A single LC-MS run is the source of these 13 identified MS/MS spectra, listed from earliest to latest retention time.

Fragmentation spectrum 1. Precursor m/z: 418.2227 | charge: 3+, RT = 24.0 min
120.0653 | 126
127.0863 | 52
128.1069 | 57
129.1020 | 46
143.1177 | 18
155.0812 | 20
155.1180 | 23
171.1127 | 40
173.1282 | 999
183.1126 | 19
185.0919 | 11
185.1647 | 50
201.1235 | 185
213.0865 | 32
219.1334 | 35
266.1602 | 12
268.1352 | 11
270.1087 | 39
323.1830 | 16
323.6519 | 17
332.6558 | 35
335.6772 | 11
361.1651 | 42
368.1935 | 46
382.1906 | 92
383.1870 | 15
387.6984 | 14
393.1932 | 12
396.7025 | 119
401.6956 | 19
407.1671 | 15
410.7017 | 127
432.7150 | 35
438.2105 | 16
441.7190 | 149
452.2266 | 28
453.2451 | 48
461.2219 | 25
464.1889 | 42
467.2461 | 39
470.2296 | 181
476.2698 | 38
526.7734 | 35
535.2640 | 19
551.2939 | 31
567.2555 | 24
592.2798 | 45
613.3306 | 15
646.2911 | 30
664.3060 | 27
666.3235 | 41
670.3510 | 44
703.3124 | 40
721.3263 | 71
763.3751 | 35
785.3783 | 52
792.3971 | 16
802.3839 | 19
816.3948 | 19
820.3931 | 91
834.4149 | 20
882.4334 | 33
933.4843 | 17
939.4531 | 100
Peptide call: TVIGPDGHKEVT [99%]
Precursor mass error: +0.3 ppm
Species: Homo sapiens
Ion assignments: 120.0653: y1, 219.1334: y2, 476.2698: y4, 613.3306: y5, 670.3510: y6, 335.6772: y6(2+), 785.3783: y7, 393.1932: y7(2+), 882.4334: y8, 441.7190: y8(2+), 939.4531: y9, 470.2296: y9(2+), 526.7734: y10(2+), 201.1235: b2, 453.2451: b9(2+), 432.7150: y8-H2O(2+), 461.2219: y9-H2O(2+), 183.1126: b2-H2O, 173.1282: a2, 127.0863: GP-CO internal, 143.1177: IG-CO internal, 155.0812: GP internal, 171.1127: IG internal, 185.0919: PD-CO internal, 213.0865: PD internal, 266.1602: HK internal, 270.1087: GPD internal, 323.1830: GHK internal, 407.1671: PDGH internal, 438.2105: DGHK internal, 452.2266: GHKE internal, 535.2640: PDGHK internal, 664.3060: PDGHKE internal

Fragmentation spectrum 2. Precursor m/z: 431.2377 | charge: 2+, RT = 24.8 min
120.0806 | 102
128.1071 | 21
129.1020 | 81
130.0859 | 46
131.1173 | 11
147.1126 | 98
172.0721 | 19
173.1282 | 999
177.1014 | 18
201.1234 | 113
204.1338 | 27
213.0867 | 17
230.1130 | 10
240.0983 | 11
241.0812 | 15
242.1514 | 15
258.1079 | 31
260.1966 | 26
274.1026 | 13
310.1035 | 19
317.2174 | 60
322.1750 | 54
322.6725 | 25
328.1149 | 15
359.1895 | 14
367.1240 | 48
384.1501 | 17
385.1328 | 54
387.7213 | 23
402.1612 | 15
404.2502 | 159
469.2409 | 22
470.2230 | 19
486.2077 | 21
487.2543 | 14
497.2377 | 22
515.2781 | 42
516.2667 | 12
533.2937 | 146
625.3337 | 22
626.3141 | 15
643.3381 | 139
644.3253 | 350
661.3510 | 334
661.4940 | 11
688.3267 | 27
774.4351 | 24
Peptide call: SLQESGLK [99%]
Precursor mass error: +0.6 ppm
Ion assignments: 147.1126: y1, 260.1966: y2, 317.2174: y3, 404.2502: y4, 533.2937: y5, 661.3510: y6, 774.4351: y7, 387.7213: y7(2+), 201.1234: b2, 129.1020: y1-H2O, 130.0859: y1-NH3, 515.2781: y5-H2O, 516.2667: y5-NH3, 643.3381: y6-H2O, 644.3253: y6-NH3, 322.1750: y6-H2O(2+), 173.1282: a2, 230.1130: QE-CO internal, 240.0983: QE-H2O internal, 242.1514: LQ internal, 258.1079: QE internal, 274.1026: ESG internal, 402.1612: QESG internal

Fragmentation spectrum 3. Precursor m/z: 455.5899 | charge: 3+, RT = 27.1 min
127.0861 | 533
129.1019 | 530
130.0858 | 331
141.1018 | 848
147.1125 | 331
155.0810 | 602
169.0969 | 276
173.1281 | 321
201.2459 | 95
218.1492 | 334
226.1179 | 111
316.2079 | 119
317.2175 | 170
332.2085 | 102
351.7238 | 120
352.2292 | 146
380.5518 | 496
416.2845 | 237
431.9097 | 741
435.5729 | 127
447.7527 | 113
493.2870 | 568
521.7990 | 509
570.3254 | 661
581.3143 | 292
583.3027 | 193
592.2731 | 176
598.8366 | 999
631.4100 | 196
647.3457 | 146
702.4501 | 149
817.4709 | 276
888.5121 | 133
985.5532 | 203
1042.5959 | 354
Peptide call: APGPGPADASKVVAK [99%]
Precursor mass error: +1.4 ppm
Species: Homo sapiens
Ion assignments: 147.1125: y1, 218.1492: y2, 317.2175: y3, 416.2845: y4, 631.4100: y6, 316.2079: y6(2+), 702.4501: y7, 351.7238: y7(2+), 817.4709: y8, 888.5121: y9, 985.5532: y10, 493.2870: y10(2+), 1042.5959: y11, 521.7990: y11(2+), 570.3254: y12(2+), 380.5518: y12(3+), 598.8366: y13(2+), 431.9097: y14(3+), 169.0969: b2, 226.1179: b3, 129.1019: y1-H2O, 130.0858: y1-NH3, 141.1018: a2, 127.0861: PG-CO internal, 155.0810: PG internal

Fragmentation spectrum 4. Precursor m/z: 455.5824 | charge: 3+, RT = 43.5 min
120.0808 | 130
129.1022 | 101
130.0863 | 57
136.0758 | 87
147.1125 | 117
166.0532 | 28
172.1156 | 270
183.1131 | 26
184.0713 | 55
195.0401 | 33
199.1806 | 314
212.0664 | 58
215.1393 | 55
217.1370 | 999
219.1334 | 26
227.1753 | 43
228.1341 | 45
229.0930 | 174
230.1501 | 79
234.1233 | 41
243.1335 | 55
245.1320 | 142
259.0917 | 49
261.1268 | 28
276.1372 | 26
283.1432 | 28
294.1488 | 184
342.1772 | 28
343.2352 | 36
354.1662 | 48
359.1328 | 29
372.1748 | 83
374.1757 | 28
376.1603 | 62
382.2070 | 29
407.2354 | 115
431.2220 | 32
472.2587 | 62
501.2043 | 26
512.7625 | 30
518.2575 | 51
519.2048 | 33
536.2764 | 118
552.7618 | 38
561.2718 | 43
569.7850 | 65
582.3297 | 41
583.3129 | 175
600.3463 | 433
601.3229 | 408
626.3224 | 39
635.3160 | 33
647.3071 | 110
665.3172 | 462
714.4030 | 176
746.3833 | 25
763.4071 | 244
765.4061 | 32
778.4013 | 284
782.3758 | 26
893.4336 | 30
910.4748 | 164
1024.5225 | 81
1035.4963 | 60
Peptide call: LLNNFYPREAK [99%]
Precursor mass error: +0.4 ppm
Ion assignments: 147.1125: y1, 600.3463: y5, 763.4071: y6, 382.2070: y6(2+), 910.4748: y7, 1024.5225: y8, 512.7625: y8(2+), 342.1772: y8(3+), 569.7850: y9(2+), 626.3224: y10(2+), 227.1753: b2, 129.1022: y1-H2O, 130.0863: y1-NH3, 582.3297: y5-H2O, 583.3129: y5-NH3, 746.3833: y6-NH3, 561.2718: y9-NH3(2+), 199.1806: a2, 376.1603: NNF internal, 120.0808: imm. F, 136.0758: imm. Y

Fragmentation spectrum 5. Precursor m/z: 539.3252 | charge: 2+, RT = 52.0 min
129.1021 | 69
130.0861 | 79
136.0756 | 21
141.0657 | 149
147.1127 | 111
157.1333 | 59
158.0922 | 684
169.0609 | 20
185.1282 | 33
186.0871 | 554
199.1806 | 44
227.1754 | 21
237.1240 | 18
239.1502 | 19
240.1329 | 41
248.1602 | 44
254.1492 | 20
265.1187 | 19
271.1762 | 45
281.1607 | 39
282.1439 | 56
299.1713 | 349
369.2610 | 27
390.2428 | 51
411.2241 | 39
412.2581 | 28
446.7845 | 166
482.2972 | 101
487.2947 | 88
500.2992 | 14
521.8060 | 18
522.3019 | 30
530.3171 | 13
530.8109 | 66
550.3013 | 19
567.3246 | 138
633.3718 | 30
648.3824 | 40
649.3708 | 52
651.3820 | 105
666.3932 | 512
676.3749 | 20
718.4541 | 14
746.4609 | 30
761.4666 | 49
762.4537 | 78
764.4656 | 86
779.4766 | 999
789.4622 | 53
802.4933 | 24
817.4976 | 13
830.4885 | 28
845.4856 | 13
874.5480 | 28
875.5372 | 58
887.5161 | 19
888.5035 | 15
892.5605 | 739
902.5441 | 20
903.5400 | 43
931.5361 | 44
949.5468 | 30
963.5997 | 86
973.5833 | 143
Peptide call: NALLVRYTK [99%]
Precursor mass error: +1.5 ppm
Species: Homo sapiens
Ion assignments: 147.1127: y1, 248.1602: y2, 411.2241: y3, 567.3246: y4, 666.3932: y5, 779.4766: y6, 390.2428: y6(2+), 892.5605: y7, 446.7845: y7(2+), 963.5997: y8, 186.0871: b2, 299.1713: b3, 412.2581: b4, 830.4885: b7, 931.5361: b8, 129.1021: y1-H2O, 130.0861: y1-NH3, 550.3013: y4-NH3, 648.3824: y5-H2O, 649.3708: y5-NH3, 761.4666: y6-H2O, 762.4537: y6-NH3, 874.5480: y7-H2O, 875.5372: y7-NH3, 169.0609: b2-NH3, 281.1607: b3-H2O, 282.1439: b3-NH3, 158.0922: a2, 271.1762: a3, 802.4933: a7, 903.5400: a8, 530.3171: precursor-H2O(2+), 530.8109: precursor-NH3(2+), 157.1333: AL-CO internal, 185.1282: AL internal, 199.1806: LL-CO internal, 227.1754: LL internal, 237.1240: YT-CO internal, 265.1187: YT internal, 369.2610: LVR internal, 136.0756: imm. Y

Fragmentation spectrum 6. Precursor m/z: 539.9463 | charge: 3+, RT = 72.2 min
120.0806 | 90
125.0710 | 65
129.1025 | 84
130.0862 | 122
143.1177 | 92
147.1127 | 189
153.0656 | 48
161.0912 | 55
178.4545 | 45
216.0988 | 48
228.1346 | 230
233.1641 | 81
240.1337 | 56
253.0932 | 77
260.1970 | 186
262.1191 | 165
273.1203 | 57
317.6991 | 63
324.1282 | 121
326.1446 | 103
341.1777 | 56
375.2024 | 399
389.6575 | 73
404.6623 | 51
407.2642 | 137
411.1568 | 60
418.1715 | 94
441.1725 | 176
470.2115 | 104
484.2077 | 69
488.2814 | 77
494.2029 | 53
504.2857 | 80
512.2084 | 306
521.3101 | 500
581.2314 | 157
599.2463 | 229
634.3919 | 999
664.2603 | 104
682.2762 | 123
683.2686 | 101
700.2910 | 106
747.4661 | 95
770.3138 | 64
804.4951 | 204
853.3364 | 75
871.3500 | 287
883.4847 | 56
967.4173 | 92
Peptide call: TSHDASTNGLINFIK [99%]
Precursor mass error: +0.8 ppm
Species: Homo sapiens
Ion assignments: 147.1127: y1, 260.1970: y2, 407.2642: y3, 521.3101: y4, 634.3919: y5, 317.6991: y5(2+), 747.4661: y6, 804.4951: y7, 326.1446: b3, 441.1725: b4, 512.2084: b5, 599.2463: b6, 700.2910: b7, 871.3500: b9, 129.1025: y1-H2O, 130.0862: y1-NH3, 504.2857: y4-NH3, 494.2029: b5-H2O, 581.2314: b6-H2O, 682.2762: b7-H2O, 853.3364: b9-H2O, 967.4173: b10-NH3, 484.2077: b10-NH3(2+), 161.0912: a2, 216.0988: TN internal, 228.1346: IN internal, 253.0932: HD internal, 262.1191: NF internal, 273.1203: TNG internal, 324.1282: HDA internal, 375.2024: INF internal, 120.0806: imm. F

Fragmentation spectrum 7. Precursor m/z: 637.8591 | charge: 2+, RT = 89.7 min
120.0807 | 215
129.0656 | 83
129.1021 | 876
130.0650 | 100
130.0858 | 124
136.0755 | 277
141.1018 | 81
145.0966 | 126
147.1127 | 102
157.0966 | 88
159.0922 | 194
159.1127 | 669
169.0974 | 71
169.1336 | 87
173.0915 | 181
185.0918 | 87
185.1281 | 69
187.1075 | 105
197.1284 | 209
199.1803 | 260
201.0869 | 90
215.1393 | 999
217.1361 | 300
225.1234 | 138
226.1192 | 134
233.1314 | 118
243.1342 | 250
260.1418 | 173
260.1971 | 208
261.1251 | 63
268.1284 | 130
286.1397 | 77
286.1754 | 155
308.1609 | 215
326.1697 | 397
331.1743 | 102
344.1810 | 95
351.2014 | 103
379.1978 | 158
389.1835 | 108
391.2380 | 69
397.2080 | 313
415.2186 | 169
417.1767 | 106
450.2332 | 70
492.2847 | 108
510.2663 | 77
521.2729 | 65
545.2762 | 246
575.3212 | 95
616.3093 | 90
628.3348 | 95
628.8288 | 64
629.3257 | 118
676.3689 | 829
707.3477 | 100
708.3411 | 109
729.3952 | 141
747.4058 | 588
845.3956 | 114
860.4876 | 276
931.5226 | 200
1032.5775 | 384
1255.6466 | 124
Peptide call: EITALAPSTMKI [90%]
Precursor mass error: +6.6 ppm
Ion assignments: 260.1971: y2, 391.2380: y3, 492.2847: y4, 676.3689: y6, 747.4058: y7, 860.4876: y8, 931.5226: y9, 1032.5775: y10, 243.1342: b2, 344.1810: b3, 415.2186: b4, 729.3952: y7-H2O, 225.1234: b2-H2O, 326.1697: b3-H2O, 397.2080: b4-H2O, 215.1393: a2, 141.1018: AP-CO internal, 145.0966: TA-CO internal, 157.0966: PS-CO internal, 169.0974: AP internal, 173.0915: TA internal, 185.0918: PS internal, 185.1281: AL internal, 260.1418: MK internal, 268.1284: PST-H2O internal, 286.1397: PST internal, 286.1754: ITA internal, 417.1767: PSTM internal, 545.2762: PSTMK internal

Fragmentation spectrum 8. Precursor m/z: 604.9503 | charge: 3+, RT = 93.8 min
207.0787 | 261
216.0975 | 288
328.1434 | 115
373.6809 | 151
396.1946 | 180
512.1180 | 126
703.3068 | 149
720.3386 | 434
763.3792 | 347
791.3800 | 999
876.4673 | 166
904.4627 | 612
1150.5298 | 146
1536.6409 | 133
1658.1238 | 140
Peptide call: YRGTAGNALMDGASQLMG [90%]
Precursor mass error: -0.2 ppm
Species: Homo sapiens
Ion assignments: 207.0787: y2, 720.3386: b7, 791.3800: b8, 396.1946: b8(2+), 904.4627: b9, 1150.5298: b11, 703.3068: b7-NH3, 763.3792: a8, 876.4673: a9, 216.0975: SQ internal

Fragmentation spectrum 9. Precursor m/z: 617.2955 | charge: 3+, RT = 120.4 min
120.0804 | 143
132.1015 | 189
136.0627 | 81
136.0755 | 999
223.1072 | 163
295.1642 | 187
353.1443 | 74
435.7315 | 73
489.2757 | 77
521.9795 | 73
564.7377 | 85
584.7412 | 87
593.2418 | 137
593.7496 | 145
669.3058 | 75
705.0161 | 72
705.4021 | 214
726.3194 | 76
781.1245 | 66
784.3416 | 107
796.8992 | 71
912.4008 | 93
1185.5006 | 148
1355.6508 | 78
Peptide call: NWRDPDQTDGLGLSYL [90%]
Precursor mass error: +0.2 ppm
Species: Homo sapiens
Ion assignments: 132.1015: y1, 295.1642: y2, 669.3058: b5, 784.3416: b6, 912.4008: b7, 564.7377: b9(2+), 1185.5006: b10, 593.2418: b10(2+), 584.7412: b10-NH3(2+), 726.3194: b13-NH3(2+), 136.0755: imm. Y

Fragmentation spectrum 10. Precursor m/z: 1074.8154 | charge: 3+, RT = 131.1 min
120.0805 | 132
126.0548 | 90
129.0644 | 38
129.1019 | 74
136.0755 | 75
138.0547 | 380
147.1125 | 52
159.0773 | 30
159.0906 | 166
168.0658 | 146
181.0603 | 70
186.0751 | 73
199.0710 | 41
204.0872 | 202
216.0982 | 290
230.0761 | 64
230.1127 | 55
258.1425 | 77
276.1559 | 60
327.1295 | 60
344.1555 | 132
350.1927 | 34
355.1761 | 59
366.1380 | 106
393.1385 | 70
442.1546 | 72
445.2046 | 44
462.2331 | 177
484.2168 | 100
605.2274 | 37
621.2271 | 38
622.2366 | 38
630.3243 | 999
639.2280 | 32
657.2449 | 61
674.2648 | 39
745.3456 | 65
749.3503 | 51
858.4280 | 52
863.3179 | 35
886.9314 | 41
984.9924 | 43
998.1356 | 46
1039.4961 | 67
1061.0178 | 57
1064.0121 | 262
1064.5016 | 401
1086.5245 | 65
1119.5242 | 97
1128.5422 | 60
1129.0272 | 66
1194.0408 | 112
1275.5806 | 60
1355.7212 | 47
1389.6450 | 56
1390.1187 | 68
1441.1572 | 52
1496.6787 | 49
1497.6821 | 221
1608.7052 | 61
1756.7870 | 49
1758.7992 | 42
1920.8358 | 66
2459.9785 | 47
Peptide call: SQQTNDYMQPEEDWDRDLLLDPAWEK [90%]
Precursor mass error: -0.1 ppm
Species: Homo sapiens
Ion assignments: 147.1125: y1, 276.1559: y2, 462.2331: y3, 630.3243: y5, 745.3456: y6, 858.4280: y7, 1355.7212: y11, 1064.0121: y17(2+), 1389.6450: y22(2+), 216.0982: b2, 344.1555: b3, 445.2046: b4, 674.2648: b6, 129.1019: y1-H2O, 258.1425: y2-H2O, 1119.5242: y18-NH3(2+), 199.0710: b2-NH3, 327.1295: b3-NH3, 657.2449: b6-NH3, 230.0761: ND internal, 230.1127: QT internal, 355.1761: PAW internal, 393.1385: NDY internal, 484.2168: PAWE internal, 136.0755: imm. Y, 159.0906: imm. W

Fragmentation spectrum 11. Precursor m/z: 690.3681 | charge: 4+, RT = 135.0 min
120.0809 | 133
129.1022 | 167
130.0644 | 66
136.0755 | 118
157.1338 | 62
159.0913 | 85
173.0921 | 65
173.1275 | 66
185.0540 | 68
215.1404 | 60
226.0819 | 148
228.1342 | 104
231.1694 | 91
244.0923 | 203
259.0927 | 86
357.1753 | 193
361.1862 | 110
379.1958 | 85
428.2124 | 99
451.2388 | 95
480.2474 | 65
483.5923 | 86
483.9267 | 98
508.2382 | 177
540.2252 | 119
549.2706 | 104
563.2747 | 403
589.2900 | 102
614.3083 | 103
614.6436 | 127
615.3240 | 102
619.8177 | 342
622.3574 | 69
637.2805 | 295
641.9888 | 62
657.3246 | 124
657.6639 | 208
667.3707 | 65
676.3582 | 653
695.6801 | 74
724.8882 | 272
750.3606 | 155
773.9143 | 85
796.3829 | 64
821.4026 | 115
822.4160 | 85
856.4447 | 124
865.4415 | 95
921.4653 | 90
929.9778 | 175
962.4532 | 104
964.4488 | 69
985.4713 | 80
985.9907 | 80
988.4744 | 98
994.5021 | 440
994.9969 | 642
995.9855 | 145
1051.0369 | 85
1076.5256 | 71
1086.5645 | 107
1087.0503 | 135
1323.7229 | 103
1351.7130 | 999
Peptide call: SGNTFRPEVHLLPPPSEELALNELV [90%]
Precursor mass error: +3.5 ppm
Ion assignments: 231.1694: y2, 988.4744: b9, 563.2747: b10(2+), 619.8177: b11(2+), 1351.7130: b12, 676.3582: b12(2+), 451.2388: b12(3+), 724.8882: b13(2+), 483.5923: b13(3+), 865.4415: b16(2+), 929.9778: b17(2+), 994.5021: b18(2+), 1051.0369: b19(2+), 1086.5645: b20(2+), 856.4447: b16-H2O(2+), 921.4653: b17-NH3(2+), 985.9907: b18-NH3(2+), 1323.7229: a12, 226.0819: NE-H2O internal, 228.1342: LN internal, 244.0923: NE internal, 259.0927: EE internal, 357.1753: LNE internal, 379.1958: PPPS internal, 428.2124: ALNE internal, 508.2382: PPPSE internal, 540.2252: PPSEE internal, 637.2805: PPPSEE internal, 120.0809: imm. F, 483.9267: b13(3+) M+1, 994.9969: b18(2+) M+1

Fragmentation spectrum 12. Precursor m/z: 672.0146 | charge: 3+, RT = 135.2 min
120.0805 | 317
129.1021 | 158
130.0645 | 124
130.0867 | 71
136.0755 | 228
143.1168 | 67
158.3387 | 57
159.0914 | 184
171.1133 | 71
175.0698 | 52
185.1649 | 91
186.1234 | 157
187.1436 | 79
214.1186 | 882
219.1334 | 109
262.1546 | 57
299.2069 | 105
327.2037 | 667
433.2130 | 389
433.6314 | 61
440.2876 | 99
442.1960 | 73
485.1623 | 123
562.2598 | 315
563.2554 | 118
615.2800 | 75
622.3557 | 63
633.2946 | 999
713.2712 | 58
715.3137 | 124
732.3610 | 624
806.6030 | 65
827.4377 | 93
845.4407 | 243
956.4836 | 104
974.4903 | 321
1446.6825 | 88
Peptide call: (carb)-AVILQGSNDVELVAEGNSR [85%]; something else [15%]
Precursor mass error: +4.6 ppm
Species: Homo sapiens
Ion assignments: 262.1546: y2, 433.2130: y4, 562.2598: y5, 633.2946: y6, 732.3610: y7, 845.4407: y8, 974.4903: y9, 1446.6825: y14, 214.1186: b2, 327.2037: b3, 440.2876: b4, 615.2800: y6-H2O, 827.4377: y8-H2O, 956.4836: y9-H2O, 186.1234: a2, 299.2069: a3, 143.1168: VA-CO internal, 171.1133: VA internal

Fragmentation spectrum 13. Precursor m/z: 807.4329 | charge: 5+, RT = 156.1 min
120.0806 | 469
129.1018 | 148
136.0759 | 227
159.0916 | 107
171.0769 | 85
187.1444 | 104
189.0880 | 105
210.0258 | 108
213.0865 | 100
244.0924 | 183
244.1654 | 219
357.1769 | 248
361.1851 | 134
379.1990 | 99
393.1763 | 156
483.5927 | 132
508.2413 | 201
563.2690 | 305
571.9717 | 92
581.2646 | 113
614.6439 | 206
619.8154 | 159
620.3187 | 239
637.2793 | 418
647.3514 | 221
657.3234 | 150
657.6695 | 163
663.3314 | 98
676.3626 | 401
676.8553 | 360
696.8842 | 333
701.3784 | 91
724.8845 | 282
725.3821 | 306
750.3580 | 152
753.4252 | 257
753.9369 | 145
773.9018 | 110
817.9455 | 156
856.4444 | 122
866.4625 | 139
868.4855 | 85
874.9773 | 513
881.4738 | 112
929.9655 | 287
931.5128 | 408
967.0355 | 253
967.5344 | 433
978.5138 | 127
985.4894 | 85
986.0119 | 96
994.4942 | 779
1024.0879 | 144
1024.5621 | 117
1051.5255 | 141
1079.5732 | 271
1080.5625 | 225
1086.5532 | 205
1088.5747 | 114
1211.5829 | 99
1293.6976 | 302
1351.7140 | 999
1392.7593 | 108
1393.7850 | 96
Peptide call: SGNTFRPEVHLLPPPSEELALNELVTLTCLARGFSPK [90%]
Precursor mass error: +3.4 ppm
Ion assignments: 244.1654: y2, 978.5138: y9, 1079.5732: y10, 1293.6976: y12, 647.3514: y12(2+), 1392.7593: y13, 696.8842: y13(2+), 753.4252: y14(2+), 817.9455: y15(2+), 874.9773: y16(2+), 931.5128: y17(2+), 967.0355: y18(2+), 663.3314: b6, 563.2690: b10(2+), 619.8154: b11(2+), 1351.7140: b12, 676.3626: b12(2+), 724.8845: b13(2+), 483.5927: b13(3+), 929.9655: b17(2+), 620.3187: b17(3+), 994.4942: b18(2+), 1086.5532: b20(2+), 129.1018: y1-H2O, 866.4625: y16-NH3(2+), 856.4444: b16-H2O(2+), 985.4894: b18-H2O(2+), 244.0924: NE internal, 357.1769: LNE internal, 379.1990: PPPS internal, 508.2413: PPPSE internal, 637.2793: PPPSEE internal, 120.0806: imm. F, 725.3821: b13(2+) M+1, 967.5344: y18(2+) M+1

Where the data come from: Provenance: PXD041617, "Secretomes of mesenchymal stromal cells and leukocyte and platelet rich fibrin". Organism(s): Homo sapiens. The sample: material: L-PRF conditioned medium; extract: conditioned medium, 3 kDa ultrafiltration. The digestion used trypsin. The peptide ions were fragmented by HCD; the mass spectrometer was LTQ Orbitrap Elite.